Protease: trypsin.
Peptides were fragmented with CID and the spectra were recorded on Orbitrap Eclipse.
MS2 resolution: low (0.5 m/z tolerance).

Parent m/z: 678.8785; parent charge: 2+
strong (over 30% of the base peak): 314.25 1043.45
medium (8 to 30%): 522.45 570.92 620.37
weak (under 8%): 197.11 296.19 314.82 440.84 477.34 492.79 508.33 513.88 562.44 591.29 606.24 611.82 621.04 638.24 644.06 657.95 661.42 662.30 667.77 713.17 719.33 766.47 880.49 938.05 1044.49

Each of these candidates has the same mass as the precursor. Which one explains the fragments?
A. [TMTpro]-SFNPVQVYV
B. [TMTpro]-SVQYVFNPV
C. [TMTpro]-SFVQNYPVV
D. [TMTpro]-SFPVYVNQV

C
Matched fragment ions of the b and y series: 1 for A, 0 for B, 8 for C and 0 for D.

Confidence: 99%
Ions assigned: y3 314.25; y4 477.34; y5 591.29; b3 638.24; b4 766.47; b5 880.49; b6 1043.45; y3-H2O 296.19; b3-H2O 620.37; b6 isotope 1044.49